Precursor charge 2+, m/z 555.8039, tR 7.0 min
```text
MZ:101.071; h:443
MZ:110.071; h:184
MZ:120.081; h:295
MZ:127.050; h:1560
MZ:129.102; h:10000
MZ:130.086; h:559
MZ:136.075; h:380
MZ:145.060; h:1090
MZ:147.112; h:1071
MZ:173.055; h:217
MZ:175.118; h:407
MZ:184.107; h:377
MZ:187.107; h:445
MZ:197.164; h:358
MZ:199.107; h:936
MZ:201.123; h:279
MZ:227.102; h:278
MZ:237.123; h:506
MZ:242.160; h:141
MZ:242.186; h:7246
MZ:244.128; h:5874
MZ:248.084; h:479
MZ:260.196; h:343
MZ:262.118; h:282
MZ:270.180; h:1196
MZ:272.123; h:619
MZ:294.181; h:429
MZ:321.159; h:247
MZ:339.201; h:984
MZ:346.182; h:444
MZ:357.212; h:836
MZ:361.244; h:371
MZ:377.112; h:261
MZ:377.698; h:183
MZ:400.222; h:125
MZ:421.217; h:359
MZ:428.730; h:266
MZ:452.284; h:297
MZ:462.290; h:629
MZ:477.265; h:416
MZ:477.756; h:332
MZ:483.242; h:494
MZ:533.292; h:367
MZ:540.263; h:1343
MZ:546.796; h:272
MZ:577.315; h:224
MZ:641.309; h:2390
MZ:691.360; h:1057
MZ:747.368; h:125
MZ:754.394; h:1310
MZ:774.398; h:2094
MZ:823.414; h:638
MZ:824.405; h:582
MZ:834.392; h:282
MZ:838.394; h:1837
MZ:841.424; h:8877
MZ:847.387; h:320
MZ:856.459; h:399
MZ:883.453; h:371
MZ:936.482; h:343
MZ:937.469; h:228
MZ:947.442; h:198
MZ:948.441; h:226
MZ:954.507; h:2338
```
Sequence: (+57.02)-VLSLTGHGNR, 0.75 / another sequence or form, 0.25
Precursor neutral mass: 1109.593 Da
Assignments: {"y(1)": 175.118, "y(3)": 346.182, "y(4)": 483.242, "y(5)": 540.263, "y(6)": 641.309, "y(6)²⁺": 321.159, "y(7)": 754.394, "y(7)²⁺": 377.698, "y(8)": 841.424, "y(8)²⁺": 421.217, "y(9)": 954.507, "y(9)²⁺": 477.756, "b(2)": 270.180, "b(3)": 357.212, "b(9)": 936.482, "y(5)-NH3²⁺": 262.118, "y(8)-H2O": 823.414, "y(8)-NH3": 824.405, "b(3)-H2O": 339.201, "b(4)-H2O": 452.284, "a(1)": 129.102, "a(2)": 242.186, "parent-H2O²⁺": 546.796, "LS internal": 201.123, "H immonium": 110.071}

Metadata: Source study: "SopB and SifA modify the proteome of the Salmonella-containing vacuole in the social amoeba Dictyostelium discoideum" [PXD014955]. Species in the dataset: Dictyostelium discoideum and Salmonella enterica subsp. enterica serovar Typhimurium str. 14028S. Vacuole-enriched fractions run on NuPAGE 4-12% gel, each lane cut into 10 slices, reduced, alkylated, in-gel trypsin digestion, C18 desalting; nano-LC (EASY-nLC 1000, 15 cm C18, 30 min gradient) on Q Exactive Plus, DDA top-10 HCD. The sample: fraction: gel slice 7. Proteolysis: trypsin. Ion dissociation was performed by HCD.